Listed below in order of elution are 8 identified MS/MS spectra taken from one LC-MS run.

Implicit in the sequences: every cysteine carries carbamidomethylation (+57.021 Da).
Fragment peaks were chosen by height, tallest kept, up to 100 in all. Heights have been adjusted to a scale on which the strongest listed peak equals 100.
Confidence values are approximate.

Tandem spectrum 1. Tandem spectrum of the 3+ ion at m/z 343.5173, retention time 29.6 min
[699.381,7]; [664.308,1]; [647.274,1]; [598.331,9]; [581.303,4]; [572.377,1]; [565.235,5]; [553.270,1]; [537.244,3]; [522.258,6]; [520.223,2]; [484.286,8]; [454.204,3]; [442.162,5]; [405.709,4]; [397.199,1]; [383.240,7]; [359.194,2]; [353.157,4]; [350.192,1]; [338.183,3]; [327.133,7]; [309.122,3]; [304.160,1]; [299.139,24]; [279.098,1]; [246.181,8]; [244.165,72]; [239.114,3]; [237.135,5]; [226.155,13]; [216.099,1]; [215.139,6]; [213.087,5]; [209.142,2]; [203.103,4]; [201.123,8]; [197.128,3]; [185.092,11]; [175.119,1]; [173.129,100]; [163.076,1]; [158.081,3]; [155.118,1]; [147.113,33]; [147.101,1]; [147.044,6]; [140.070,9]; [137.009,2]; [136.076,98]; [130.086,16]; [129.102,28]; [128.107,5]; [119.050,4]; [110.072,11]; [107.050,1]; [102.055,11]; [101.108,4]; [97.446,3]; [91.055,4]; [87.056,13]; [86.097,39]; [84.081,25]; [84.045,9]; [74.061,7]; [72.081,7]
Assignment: SLETNTHVK
Certainty: 0.99
Calculated mass: 1027.5298 Da; From protein: Tropomodulin-2 (Tmod2, Q9JKK7); Observed mass: 1027.530 Da
Fragment ions:
72.081,imm. V
74.061,y1++
84.045,imm. E-H2O
84.081,imm. K-NH3
86.097,imm. L/I
87.056,imm. N
101.108,imm. K
102.055,imm. E
110.072,imm. H
129.102,y1-H2O+
130.086,y1-NH3+
147.113,y1+
173.129,a2+
201.123,b2+
246.181,y2+
338.183,THV internal
350.192,y6++
353.157,NTH internal
383.240,y3+
405.709,y7-H2O++
454.204,TNTH internal
484.286,y4+
581.303,y5-NH3+
598.331,y5+
699.381,y6+

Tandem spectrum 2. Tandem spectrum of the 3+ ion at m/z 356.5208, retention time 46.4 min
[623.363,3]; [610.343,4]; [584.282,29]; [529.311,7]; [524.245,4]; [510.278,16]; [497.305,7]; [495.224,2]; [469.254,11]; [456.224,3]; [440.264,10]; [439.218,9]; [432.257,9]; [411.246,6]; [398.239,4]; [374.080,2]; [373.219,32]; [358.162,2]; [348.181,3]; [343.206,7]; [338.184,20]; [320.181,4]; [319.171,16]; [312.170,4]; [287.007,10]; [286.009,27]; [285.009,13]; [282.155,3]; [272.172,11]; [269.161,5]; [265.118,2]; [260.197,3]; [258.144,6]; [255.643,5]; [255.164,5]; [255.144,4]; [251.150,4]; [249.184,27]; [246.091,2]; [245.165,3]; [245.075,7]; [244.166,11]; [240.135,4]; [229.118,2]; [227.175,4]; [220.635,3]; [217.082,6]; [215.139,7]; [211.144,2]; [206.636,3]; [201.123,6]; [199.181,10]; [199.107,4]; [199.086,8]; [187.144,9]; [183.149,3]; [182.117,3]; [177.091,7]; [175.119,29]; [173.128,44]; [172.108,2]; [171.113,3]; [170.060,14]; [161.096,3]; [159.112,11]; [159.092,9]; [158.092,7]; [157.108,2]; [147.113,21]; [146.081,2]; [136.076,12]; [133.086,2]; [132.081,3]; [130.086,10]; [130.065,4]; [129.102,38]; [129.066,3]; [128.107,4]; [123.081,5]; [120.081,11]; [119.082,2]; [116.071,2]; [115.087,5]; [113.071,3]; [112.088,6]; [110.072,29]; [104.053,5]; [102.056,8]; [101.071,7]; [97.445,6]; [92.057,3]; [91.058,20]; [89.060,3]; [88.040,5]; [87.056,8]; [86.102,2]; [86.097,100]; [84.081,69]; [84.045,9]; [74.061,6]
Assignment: SLDEIHPTR
Certainty: 0.95
Calculated mass: 1066.5407 Da; From protein: Regulating synaptic membrane exocytosis protein 1 (Rims1, Q99NE5); Observed mass: 1066.541 Da
Fragment ions:
74.061,imm. T
84.045,imm. E-H2O
86.097,imm. L/I
88.040,imm. D
102.056,imm. E
110.072,imm. H
112.088,imm. R-NH3
157.108,y1-H2O+
158.092,y1-NH3+
173.128,a2+
175.119,y1+
201.123,b2+
255.643,y4++
358.162,LDE internal
373.219,y3+
510.278,y4+
623.363,y5+

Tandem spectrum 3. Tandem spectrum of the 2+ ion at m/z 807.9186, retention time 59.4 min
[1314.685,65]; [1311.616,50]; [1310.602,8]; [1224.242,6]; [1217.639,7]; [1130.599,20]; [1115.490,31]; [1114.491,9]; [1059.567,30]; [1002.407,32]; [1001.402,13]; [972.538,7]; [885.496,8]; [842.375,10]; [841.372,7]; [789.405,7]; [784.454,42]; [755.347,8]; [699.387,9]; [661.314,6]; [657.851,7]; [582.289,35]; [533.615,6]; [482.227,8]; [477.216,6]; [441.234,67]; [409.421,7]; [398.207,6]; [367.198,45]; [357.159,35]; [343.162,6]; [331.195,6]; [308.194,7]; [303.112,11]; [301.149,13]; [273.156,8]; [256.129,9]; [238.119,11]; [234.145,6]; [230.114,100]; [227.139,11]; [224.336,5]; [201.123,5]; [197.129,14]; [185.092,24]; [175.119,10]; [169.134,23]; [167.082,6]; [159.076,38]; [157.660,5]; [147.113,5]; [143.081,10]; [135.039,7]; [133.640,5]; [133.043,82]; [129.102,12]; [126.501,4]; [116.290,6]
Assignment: SAAAPSASSTPTAIASPK
Certainty: 0.99
Calculated mass: 1613.8261 Da; From protein: Gamma-aminobutyric acid receptor subunit alpha-3 (Gabra3, P26049); Observed mass: 1613.823 Da
Fragment ions:
129.102,y1-H2O+
147.113,y1+
159.076,b2+
227.139,y2-NH3+
230.114,b3+
238.119,APS-H2O internal
256.129,APS internal
273.156,a4+
301.149,b4+
331.195,y3+
343.162,PSAS internal
398.207,b5+
657.851,y14++
784.454,y8+
885.496,y9+
972.538,y10+
1059.567,y11+
1130.599,y12+
1217.639,y13+
1314.685,y14+

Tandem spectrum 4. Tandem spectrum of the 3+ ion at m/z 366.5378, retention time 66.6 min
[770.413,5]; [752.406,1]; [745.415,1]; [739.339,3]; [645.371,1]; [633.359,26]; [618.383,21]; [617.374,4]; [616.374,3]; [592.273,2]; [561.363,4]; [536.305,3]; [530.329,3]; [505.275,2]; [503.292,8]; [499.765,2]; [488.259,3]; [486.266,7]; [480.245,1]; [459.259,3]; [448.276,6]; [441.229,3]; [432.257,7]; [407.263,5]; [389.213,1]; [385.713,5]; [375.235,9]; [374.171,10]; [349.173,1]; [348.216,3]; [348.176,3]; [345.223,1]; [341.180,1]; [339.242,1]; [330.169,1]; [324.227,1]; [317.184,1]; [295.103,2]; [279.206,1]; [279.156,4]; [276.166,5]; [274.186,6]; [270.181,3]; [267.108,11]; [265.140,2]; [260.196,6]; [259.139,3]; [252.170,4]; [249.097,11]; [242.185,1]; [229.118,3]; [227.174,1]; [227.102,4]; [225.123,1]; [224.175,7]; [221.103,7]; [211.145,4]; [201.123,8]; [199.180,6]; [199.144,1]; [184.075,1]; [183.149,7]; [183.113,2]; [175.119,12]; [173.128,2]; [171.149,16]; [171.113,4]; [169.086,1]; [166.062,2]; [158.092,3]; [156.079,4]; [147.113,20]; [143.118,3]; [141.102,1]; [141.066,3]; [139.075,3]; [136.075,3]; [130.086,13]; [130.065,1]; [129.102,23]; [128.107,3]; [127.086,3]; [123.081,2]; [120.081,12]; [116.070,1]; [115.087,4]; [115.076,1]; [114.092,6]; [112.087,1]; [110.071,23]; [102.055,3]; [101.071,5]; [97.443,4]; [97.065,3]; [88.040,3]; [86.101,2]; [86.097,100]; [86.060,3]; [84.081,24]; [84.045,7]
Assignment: VVEHPEFLK
Certainty: 0.99
Calculated mass: 1096.5917 Da; Observed mass: 1096.592 Da
Fragment ions:
84.045,imm. E-H2O
84.081,imm. K-NH3
86.097,imm. L/I
102.055,imm. E
110.071,imm. H
120.081,imm. F
129.102,y1-H2O+
130.086,y1-NH3+
147.113,y1+
171.149,a2+
199.144,b2+
201.123,VE-CO internal
227.102,PE internal
229.118,VE internal
242.185,y2-H2O+
249.097,EH-H2O internal
260.196,y2+
267.108,EH internal
317.184,y5++
374.171,PEF internal
385.713,y6++
407.263,y3+
441.229,y7-H2O++
499.765,y8++
536.305,y4+
633.359,y5+
752.406,y6-H2O+
770.413,y6+

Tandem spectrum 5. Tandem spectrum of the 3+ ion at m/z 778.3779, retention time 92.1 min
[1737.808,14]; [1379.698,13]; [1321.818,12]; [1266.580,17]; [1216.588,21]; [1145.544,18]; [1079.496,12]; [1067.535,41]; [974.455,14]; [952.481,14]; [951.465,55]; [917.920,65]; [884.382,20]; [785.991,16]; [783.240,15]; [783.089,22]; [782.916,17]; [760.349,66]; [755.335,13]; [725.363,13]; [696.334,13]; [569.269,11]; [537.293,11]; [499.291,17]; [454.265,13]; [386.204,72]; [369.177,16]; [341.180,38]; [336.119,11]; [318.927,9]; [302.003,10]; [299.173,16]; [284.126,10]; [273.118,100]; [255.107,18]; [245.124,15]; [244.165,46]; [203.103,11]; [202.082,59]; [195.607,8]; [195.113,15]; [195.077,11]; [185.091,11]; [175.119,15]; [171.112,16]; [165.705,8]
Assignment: NSAILPPTCLGEEPESTPAHGR
Certainty: 0.90
Calculated mass: 2332.1118 Da; From protein: Protein phosphatase 1H (Ppm1h, Q3UYC0); Observed mass: 2332.112 Da
Fragment ions:
171.112,LG internal
175.119,y1+
195.113,PP internal
202.082,b2+
245.124,a3+
255.107,b3-H2O+
273.118,b3+
369.177,b4-NH3+
386.204,b4+
499.291,b5+
537.293,y5+
725.363,y7+
917.920,y17++
951.465,y9+
974.455,y18++
1067.535,b10+
1266.580,y12+
1737.808,y16+

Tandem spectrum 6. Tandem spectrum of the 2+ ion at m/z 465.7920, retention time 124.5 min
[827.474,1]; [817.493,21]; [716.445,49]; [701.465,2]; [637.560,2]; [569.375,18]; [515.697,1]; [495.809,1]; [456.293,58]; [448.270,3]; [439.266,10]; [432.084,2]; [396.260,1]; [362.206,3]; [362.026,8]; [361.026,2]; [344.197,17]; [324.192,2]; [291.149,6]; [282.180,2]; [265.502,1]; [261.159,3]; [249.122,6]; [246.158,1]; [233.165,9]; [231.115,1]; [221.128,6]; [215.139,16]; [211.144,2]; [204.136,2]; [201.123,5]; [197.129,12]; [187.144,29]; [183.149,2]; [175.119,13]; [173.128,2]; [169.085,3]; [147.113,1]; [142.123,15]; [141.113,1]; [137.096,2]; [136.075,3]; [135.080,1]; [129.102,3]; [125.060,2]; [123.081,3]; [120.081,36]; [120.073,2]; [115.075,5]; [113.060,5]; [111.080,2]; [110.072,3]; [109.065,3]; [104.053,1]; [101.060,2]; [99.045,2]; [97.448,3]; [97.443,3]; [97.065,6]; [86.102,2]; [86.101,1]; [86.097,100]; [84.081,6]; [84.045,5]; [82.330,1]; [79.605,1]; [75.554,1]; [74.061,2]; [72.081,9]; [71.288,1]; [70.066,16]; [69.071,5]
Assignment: ITFLPLAR
Certainty: 0.99
Calculated mass: 929.5698 Da; From protein: Kinase suppressor of Ras 1 (Ksr1, Q61097); Observed mass: 929.569 Da
Fragment ions:
70.066,imm. P
74.061,imm. T
86.097,imm. L/I
120.081,imm. F
175.119,y1+
183.149,LP-CO internal
187.144,a2+
197.129,b2-H2O+
211.144,LP internal
215.139,b2+
221.128,TF-CO internal
231.115,TF-H2O internal
233.165,FL-CO internal
246.158,y2+
249.122,TF internal
261.159,FL internal
282.180,PLA internal
344.197,b3-H2O+
362.206,b3+
439.266,y4-NH3+
456.293,y4+
569.375,y5+
716.445,y6+
817.493,y7+

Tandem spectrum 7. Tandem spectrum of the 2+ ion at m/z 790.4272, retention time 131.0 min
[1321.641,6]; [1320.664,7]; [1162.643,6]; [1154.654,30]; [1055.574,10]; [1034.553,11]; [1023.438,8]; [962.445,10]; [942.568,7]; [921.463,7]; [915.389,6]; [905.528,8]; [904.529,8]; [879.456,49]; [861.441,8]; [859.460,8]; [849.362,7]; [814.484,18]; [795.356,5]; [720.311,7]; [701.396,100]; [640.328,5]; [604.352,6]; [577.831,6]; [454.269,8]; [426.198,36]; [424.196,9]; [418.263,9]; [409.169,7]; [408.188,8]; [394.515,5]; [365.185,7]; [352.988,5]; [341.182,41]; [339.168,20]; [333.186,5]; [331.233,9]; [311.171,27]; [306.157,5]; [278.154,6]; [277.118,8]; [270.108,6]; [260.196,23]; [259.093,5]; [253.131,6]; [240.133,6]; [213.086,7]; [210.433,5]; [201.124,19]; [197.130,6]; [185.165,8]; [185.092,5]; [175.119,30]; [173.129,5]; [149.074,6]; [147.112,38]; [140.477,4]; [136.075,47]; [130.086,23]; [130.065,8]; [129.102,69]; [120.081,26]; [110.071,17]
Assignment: [Gln->pyro-Glu]-QNISPDKIPWSALK
Certainty: 0.99
Calculated mass: 1578.8406 Da; From protein: Cytoplasmic dynein 1 heavy chain 1 (Dync1h1, Q9JHU4); Observed mass: 1578.840 Da
Fragment ions:
129.102,y1-H2O+
130.086,y1-NH3+
147.112,y1+
173.129,IS-CO internal
185.092,SP internal
201.124,IS internal
213.086,PD internal
260.196,y2+
311.171,a3+
331.233,y3+
339.168,b3+
341.182,PDK internal
408.188,b4-H2O+
409.169,b4-NH3+
418.263,y4+
426.198,b4+
577.831,y10++
604.352,y5+
701.396,y6+
814.484,y7+
861.441,b8-H2O+
879.456,b8+
942.568,y8+
1154.654,y10+
1320.664,b12+

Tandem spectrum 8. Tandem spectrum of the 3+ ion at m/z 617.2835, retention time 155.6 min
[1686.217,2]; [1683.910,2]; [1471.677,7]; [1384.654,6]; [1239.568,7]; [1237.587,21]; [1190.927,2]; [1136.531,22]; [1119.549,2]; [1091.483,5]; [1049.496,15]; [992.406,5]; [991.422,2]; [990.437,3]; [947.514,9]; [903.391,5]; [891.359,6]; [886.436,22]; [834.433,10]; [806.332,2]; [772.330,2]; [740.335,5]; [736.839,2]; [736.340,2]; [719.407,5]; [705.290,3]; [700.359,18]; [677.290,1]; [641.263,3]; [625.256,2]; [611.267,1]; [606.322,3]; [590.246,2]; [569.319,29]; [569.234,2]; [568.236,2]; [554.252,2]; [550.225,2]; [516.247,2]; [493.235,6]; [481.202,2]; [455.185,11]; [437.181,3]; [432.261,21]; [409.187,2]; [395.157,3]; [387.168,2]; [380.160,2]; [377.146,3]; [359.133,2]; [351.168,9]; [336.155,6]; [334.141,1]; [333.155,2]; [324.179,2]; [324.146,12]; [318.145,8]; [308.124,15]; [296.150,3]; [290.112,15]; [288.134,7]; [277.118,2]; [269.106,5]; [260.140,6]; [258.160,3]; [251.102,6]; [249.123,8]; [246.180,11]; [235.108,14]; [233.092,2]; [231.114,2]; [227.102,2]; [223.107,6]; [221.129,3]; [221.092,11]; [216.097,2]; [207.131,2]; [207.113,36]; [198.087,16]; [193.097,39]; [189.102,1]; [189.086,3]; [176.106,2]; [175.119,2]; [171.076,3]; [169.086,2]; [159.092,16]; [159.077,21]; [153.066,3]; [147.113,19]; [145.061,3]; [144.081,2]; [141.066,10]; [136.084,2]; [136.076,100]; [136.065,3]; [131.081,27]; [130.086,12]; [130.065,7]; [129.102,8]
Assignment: ASGYSFTSYWMHWVK
Certainty: 0.99
Calculated mass: 1848.8294 Da; Observed mass: 1848.829 Da
Fragment ions:
129.102,y1-H2O+
130.086,y1-NH3+
131.081,a2+
136.076,imm. Y
141.066,b2-H2O+
145.061,SG internal
147.113,y1+
159.077,b2+
159.092,imm. W
171.076,TS-H2O internal
189.086,TS internal
193.097,GY-CO internal
198.087,b3-H2O+
207.113,SF-CO internal
216.097,b3+
221.092,GY internal
221.129,FT-CO internal
223.107,YS-CO internal
231.114,FT-H2O internal
233.092,YS-H2O internal
235.108,SF internal
246.180,y2+
249.123,FT internal
251.102,YS internal
269.106,MH internal
290.112,SGY-H2O internal
296.150,HW-CO internal
308.124,SGY internal
318.145,SFT-H2O internal
324.146,HW internal
336.155,SFT internal
395.157,SGYS internal
432.261,y3+
437.181,SYW internal
455.185,WMH internal
554.252,MHWV internal
569.319,y4+
641.263,WMHW internal
700.359,y5+
736.340,y11++
736.839,y11++ 13C
886.436,y6+
1049.496,y7+
1136.531,y8+
1237.587,y9+
1384.654,y10+
1471.677,y11+

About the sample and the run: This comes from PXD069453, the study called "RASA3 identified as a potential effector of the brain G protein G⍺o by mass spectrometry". Biological source: Mus musculus. Sample details: material: whole brain lysate immunoprecipitate; treatment: anti-Gαo IP, GTPγS; dose: 100 µM nucleotide; extract: gel plug in-gel tryptic digest. The enzyme used for digestion was trypsin. Fragmentation by HCD; spectra measured on Q Exactive Plus.